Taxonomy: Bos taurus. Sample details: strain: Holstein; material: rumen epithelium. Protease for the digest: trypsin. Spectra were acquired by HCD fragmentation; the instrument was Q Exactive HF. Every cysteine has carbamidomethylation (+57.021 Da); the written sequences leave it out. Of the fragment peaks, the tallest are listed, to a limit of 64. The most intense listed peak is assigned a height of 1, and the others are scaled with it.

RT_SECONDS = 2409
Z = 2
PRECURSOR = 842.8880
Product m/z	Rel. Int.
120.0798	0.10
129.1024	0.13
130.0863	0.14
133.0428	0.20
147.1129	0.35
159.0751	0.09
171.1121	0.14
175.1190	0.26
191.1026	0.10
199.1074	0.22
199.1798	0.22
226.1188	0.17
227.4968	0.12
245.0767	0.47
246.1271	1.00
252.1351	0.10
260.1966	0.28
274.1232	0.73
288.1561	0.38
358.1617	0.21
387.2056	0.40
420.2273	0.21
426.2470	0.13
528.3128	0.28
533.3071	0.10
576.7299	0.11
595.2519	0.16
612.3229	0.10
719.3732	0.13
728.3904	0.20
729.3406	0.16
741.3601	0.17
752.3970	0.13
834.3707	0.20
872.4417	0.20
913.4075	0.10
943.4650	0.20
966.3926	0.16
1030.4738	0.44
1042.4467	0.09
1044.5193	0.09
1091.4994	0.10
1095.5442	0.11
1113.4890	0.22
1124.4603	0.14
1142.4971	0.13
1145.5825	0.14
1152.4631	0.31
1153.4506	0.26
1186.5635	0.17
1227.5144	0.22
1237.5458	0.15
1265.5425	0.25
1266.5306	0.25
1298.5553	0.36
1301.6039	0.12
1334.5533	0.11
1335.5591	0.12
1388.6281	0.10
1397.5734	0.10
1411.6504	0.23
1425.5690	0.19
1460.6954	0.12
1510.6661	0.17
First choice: CLLANAEGDGELCIK and a sodium ion in place of a proton (+21.982 Da), position not fixed by the fragments
Assignment confidence: 0.90
Precursor neutral mass: 1683.761 Da
Assigned peaks:
129.1024 y1-H2O
130.0863 y1-NH3
133.0428 a1
147.1129 y1
246.1271 a2
260.1966 y2
274.1232 b2
387.2056 b3
420.2273 y3
533.3071 y4
719.3732 y6
834.3707 prec-NH3 2+
913.4075 y8
966.3926 b9
1042.4467 y9
1113.4890 y10
1124.4603 a11
1152.4631 b11
1227.5144 y11
1237.5458 a12
1265.5425 b12
1298.5553 y12
1397.5734 a13
1411.6504 y13
1425.5690 b13